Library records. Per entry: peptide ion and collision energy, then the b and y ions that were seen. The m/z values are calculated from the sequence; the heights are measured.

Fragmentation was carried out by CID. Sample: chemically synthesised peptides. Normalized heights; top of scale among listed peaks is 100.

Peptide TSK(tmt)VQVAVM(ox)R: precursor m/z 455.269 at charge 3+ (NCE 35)
175.12/21 (y1)
189.09/6 (b2)
211.12/4 (y3²⁺)
246.63/4 (y4²⁺)
273.68/6 (b3²⁺)
296.17/6 (y5²⁺)
322.15/10 (y2)
323.21/24 (b4²⁺)
360.20/20 (y6²⁺)
387.24/48 (b5²⁺)
409.73/20 (y7²⁺)
421.22/49 (y3)
436.77/100 (b6²⁺)
472.29/18 (b7²⁺)
492.26/74 (y4)
521.83/18 (b8²⁺)
546.34/46 (b3)
588.36/26 (y8²⁺)
591.33/95 (y5)
595.34/26 (b9²⁺)
631.88/4 (y9²⁺)
645.41/21 (b4)
719.39/29 (y6)
773.47/4 (b5)
818.46/2 (y7)

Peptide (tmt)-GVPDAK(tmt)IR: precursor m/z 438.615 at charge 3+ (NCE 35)
175.12/4 (y1)
358.75/100 (y4²⁺)
386.26/7 (b2)
464.79/1 (y6²⁺)
513.82/17 (b6²⁺)
570.36/14 (b7²⁺)
598.34/46 (b4)

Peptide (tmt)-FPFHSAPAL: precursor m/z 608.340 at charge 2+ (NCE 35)
203.14/1 (y2)
300.19/39 (y3)
371.23/6 (y4)
371.70/1 (y7²⁺)
377.24/3 (b1)
379.71/9 (b4²⁺)
423.23/9 (b5²⁺)
458.26/14 (y5)
507.27/13 (b7²⁺)
542.79/100 (b8²⁺)
595.32/2 (y6)
621.36/6 (b3)
758.42/14 (b4)
839.44/2 (y8)
845.45/11 (b5)
916.49/74 (b6)

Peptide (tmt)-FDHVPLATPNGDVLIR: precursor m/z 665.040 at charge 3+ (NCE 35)
315.17/7 (b3²⁺)
364.70/20 (b4²⁺)
401.29/1 (y3)
413.23/4 (b5²⁺)
442.25/15 (y8²⁺)
469.77/11 (b6²⁺)
492.27/10 (b2)
500.36/6 (y4)
505.29/23 (b7²⁺)
555.81/12 (b8²⁺)
615.38/1 (y5)
629.32/18 (b3)
633.36/84 (y12²⁺)
672.40/2 (y6)
682.90/5 (y13²⁺)
728.39/100 (b4)
747.38/4 (b12²⁺)
786.45/3 (y7)
796.92/2 (b13²⁺)
853.46/1 (b14²⁺)
883.50/49 (y8)
910.00/1 (b15²⁺)
938.53/1 (b6)
984.55/12 (y9)
1009.57/2 (b7)
1055.58/10 (y10)
1110.61/3 (b8)
1168.67/1 (y11)
1265.72/7 (y12)

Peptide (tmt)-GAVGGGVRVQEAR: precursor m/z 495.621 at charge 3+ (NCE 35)
175.12/6 (y1)
246.16/23 (y2)
287.19/1 (b1)
358.23/3 (b2)
375.20/3 (y3)
429.25/2 (y7²⁺)
442.27/10 (b8²⁺)
457.30/6 (b3)
486.27/7 (y9²⁺)
503.26/3 (y4)
514.32/4 (b4)
555.83/12 (b10²⁺)
564.32/4 (y11²⁺)
571.34/3 (b5)
599.84/3 (y12²⁺)
602.33/11 (y5)
620.35/100 (b11²⁺)
628.36/17 (b6)
655.87/38 (b12²⁺)
727.43/3 (b7)

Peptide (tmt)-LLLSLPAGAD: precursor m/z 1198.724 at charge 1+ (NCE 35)
343.25/8 (b1)
430.19/8 (y5)
456.34/35 (b2)
543.28/2 (y6)
569.42/44 (b3)
656.45/71 (b4)
743.39/2 (y8)
769.54/100 (b5)
856.48/4 (y9)
866.59/4 (b6)
937.63/10 (b7)
994.65/6 (b8)
1065.69/12 (b9)

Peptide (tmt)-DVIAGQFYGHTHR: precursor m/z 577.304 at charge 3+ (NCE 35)
175.12/14 (y1)
275.65/5 (y4²⁺)
304.16/8 (y5²⁺)
312.18/13 (y2)
345.20/28 (b1)
385.69/23 (y6²⁺)
413.23/29 (y3)
444.27/19 (b2)
459.22/24 (y7²⁺)
523.25/14 (y8²⁺)
550.28/53 (y4)
551.76/41 (y9²⁺)
557.35/100 (b3)
587.28/8 (y10²⁺)
607.31/82 (y5)
628.39/48 (b4)
643.82/11 (y11²⁺)
659.34/24 (b10²⁺)
685.41/26 (b5)
693.36/26 (y12²⁺)
709.87/32 (b11²⁺)
770.37/81 (y6)
778.40/53 (b12²⁺)
813.47/72 (b6)
917.44/25 (y7)
960.54/30 (b7)
1045.50/1 (y8)
1102.52/2 (y9)
1123.60/5 (b8)
1180.62/9 (b9)

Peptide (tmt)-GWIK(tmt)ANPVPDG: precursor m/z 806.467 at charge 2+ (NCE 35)
288.12/2 (y3)
473.27/1 (b2)
507.83/1 (b5²⁺)
564.85/25 (b6²⁺)
586.36/1 (b3)
613.38/19 (b7²⁺)
662.91/100 (b8²⁺)
768.95/29 (b10²⁺)
943.61/1 (b4)
1014.65/2 (b5)
1128.69/5 (b6)
1324.81/3 (b8)
1325.74/3 (y10)

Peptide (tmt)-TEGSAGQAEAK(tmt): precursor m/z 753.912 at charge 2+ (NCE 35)
331.22/22 (b1)
376.28/46 (y1)
388.23/3 (y5²⁺)
416.74/1 (y6²⁺)
447.31/88 (y2)
452.26/2 (y7²⁺)
460.26/57 (b2)
495.77/1 (y8²⁺)
517.28/18 (b3)
524.29/2 (y9²⁺)
576.36/53 (y3)
588.81/2 (y10²⁺)
604.31/40 (b4)
647.39/69 (y4)
675.35/68 (b5)
732.37/100 (b6)
775.45/10 (y5)
832.47/86 (y6)
860.43/63 (b7)
903.51/39 (y7)
931.47/35 (b8)
990.54/18 (y8)
1047.56/85 (y9)
1060.51/86 (b9)
1131.55/32 (b10)
1176.61/28 (y10)

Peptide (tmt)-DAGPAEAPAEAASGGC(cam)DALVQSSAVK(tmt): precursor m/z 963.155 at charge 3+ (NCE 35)
345.20/4 (b1)
360.73/1 (y5²⁺)
376.28/87 (y1)
416.23/6 (b2)
473.26/9 (b3)
474.29/6 (y7²⁺)
475.34/57 (y2)
546.38/28 (y3)
570.31/3 (b4)
623.86/3 (y10²⁺)
633.41/41 (y4)
641.35/12 (b5)
703.88/9 (y11²⁺)
720.45/50 (y5)
732.39/7 (y12²⁺)
760.90/9 (y13²⁺)
770.39/46 (b6)
804.42/22 (y14²⁺)
839.94/10 (y15²⁺)
841.43/100 (b7)
848.50/78 (y6)
875.45/37 (y16²⁺)
938.48/6 (b8)
939.98/10 (y17²⁺)
947.57/41 (y7)
975.49/1 (y18²⁺)
1009.52/15 (b9)
1024.02/6 (y19²⁺)
1059.54/9 (y20²⁺)
1060.66/16 (y8)
1124.06/15 (y21²⁺)
1131.69/4 (y9)
1138.56/24 (b10)
1159.58/6 (y22²⁺)
1208.10/6 (y23²⁺)
1209.59/26 (b11)
1246.72/7 (y10)
1272.13/3 (y25²⁺)
1280.63/43 (b12)
1367.66/18 (b13)
1406.75/7 (y11)
1424.69/9 (b14)
1463.77/3 (y12)
1481.71/3 (b15)
1520.79/3 (y13)
1607.83/1 (y14)
1641.74/3 (b16)
1678.86/3 (y15)
1749.90/13 (y16)
1756.76/1 (b17)
1827.80/3 (b18)
1940.89/6 (b19)

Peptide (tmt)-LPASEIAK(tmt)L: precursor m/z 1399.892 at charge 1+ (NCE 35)
489.36/6 (y2)
511.34/2 (b3)
560.40/8 (y3)
598.38/3 (b4)
673.48/8 (y4)
727.42/17 (b5)
802.52/3 (y5)
840.50/16 (b6)
889.56/7 (y6)
911.54/18 (b7)
960.59/1 (y7)
1057.65/100 (y8)
1268.80/81 (b8)

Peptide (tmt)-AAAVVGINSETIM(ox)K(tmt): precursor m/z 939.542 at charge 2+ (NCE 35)
301.21/11 (b1)
372.24/33 (b2)
376.28/22 (y1)
443.28/67 (b3)
523.31/22 (y2)
542.35/100 (b4)
641.42/89 (b5)
698.44/44 (b6)
737.44/11 (y4)
811.52/44 (b7)
953.52/11 (y6)
1067.56/44 (y7)
1141.64/22 (b10)
1180.64/11 (y8)
1237.67/78 (y9)
1336.73/44 (y10)
1355.77/11 (b12)
1435.80/11 (y11)

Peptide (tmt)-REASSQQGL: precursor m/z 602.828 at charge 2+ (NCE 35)
189.12/2 (y2)
317.18/4 (y3)
337.20/2 (b4²⁺)
380.71/4 (b5²⁺)
386.27/10 (b1)
444.74/17 (b6²⁺)
445.24/10 (y4)
508.77/100 (b7²⁺)
515.31/15 (b2)
532.27/2 (y5)
537.28/83 (b8²⁺)
586.35/46 (b3)
673.38/6 (b4)
760.42/6 (b5)
888.47/21 (b6)
1016.53/4 (b7)
1073.55/2 (b8)